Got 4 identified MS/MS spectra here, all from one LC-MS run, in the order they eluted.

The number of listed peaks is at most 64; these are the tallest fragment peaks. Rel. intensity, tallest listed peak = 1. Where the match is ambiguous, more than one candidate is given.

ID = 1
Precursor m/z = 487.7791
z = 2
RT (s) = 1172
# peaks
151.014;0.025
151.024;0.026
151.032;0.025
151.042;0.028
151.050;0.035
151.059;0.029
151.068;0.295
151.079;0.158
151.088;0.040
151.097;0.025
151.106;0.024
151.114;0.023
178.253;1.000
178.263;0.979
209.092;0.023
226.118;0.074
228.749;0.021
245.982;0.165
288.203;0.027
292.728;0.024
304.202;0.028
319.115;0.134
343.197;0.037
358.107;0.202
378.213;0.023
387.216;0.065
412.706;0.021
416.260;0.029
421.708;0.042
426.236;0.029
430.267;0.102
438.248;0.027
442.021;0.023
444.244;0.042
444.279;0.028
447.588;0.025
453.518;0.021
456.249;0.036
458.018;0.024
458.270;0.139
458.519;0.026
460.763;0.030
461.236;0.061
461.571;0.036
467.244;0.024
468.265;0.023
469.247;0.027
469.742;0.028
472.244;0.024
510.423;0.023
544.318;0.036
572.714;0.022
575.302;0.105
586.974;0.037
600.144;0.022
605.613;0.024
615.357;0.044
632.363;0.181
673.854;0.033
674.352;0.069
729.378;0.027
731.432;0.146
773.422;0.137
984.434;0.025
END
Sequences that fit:
  DKVTSPTKV	probable
Chemical formula: C42H75N11O15
Calculated mass: 973.5444 Da
Intensity explained: 12%
Protein's organism: Homo sapiens
Fragment ions: {"y(4)": 444.279, "y(6)": 632.363, "y(7)": 731.432, "y(8)^2": 430.267, "b(3)": 343.197, "b(4)": 444.244, "b(7)": 729.378, "b(2)-18": 226.118, "b(4)-18": 426.236}

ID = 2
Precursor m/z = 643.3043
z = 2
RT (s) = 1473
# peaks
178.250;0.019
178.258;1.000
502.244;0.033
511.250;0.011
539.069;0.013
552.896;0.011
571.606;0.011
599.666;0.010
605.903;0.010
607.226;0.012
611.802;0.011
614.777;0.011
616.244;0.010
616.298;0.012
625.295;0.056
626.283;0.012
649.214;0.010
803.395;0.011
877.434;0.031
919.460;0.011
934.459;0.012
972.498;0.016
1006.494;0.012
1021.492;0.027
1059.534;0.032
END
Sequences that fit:
  YTSGPGSRISSSS	probable
Chemical formula: C52H84N16O22
Calculated mass: 1284.5946 Da
Intensity explained: 10%
Protein's organism: Homo sapiens
Fragment ions: {"y(9)": 877.434, "y(10)": 934.459, "y(11)": 1021.492, "y(11)^2": 511.250, "b(9)": 919.460, "b(10)": 1006.494, "y(11)-18^2": 502.244}

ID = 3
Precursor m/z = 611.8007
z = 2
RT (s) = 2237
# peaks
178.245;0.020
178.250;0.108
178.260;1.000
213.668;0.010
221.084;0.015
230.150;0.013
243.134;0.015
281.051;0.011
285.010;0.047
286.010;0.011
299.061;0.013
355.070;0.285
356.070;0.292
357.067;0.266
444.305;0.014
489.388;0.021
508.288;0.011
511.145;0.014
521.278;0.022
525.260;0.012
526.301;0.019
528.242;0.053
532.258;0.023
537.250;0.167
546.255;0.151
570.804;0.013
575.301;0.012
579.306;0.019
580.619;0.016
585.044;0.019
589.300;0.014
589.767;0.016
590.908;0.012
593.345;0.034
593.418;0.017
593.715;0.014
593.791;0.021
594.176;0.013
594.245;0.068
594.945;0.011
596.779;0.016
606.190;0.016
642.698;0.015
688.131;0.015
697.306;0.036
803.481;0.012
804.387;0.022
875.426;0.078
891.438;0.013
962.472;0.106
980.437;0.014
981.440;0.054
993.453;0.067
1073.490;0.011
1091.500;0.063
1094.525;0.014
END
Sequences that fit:
  KTPAQYDASEL	confident
Chemical formula: C53H83N13O20
Calculated mass: 1221.5877 Da
Intensity explained: 19%
Fragment ions: {"y(6)": 697.306, "y(9)": 993.453, "b(2)": 230.150, "b(5)": 526.301, "b(7)": 804.387, "b(8)": 875.426, "b(10)": 1091.500, "b(10)^2": 546.255, "y(2)-18": 243.134, "b(5)-18": 508.288, "b(10)-18": 1073.490, "b(10)-18^2": 537.250}

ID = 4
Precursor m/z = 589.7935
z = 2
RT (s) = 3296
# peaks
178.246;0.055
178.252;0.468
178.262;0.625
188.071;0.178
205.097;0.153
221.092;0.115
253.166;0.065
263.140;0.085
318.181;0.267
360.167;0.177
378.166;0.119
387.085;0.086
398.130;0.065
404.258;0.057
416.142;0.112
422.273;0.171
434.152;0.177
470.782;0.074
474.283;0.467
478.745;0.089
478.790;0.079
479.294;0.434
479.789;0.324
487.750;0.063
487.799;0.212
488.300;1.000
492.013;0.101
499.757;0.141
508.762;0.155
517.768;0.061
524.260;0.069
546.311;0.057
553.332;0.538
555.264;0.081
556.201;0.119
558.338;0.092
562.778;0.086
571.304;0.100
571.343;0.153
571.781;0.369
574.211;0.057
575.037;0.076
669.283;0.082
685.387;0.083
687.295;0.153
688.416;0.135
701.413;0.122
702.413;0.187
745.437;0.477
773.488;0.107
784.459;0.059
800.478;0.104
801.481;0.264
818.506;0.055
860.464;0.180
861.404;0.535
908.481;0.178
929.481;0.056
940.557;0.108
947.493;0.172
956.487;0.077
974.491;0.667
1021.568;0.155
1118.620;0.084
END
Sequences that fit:
  SGSSDGTIRLW	confident
Chemical formula: C50H79N15O18
Calculated mass: 1177.5728 Da
Intensity explained: 34%
Protein's organism: Homo sapiens
Fragment ions: {"y(1)": 205.097, "y(2)": 318.181, "y(3)": 474.283, "y(5)": 688.416, "y(6)": 745.437, "y(7)": 860.464, "y(8)": 947.493, "y(9)^2": 517.768, "b(5)": 434.152, "b(9)": 861.404, "b(10)": 974.491, "b(10)^2": 487.750, "y(8)-18": 929.481, "y(9)-18^2": 508.762, "b(5)-18": 416.142, "b(7)-18": 574.211, "b(8)-18": 687.295, "b(10)-18": 956.487, "b(10)-18^2": 478.745}

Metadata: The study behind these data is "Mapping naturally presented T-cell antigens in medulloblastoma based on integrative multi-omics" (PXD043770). Sample organism: Homo sapiens. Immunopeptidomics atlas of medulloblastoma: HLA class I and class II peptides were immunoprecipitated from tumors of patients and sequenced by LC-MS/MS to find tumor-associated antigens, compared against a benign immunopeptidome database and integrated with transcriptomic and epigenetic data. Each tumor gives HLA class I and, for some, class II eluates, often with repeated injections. Recorded for this sample: material: brain tumor tissue; clinical group: medulloblastoma; extract: HLA class I immunoprecipitation (W6/32). Prep note: protease digestion skipped. Instrument used: Orbitrap Fusion Lumos. Fragmentation used: CID.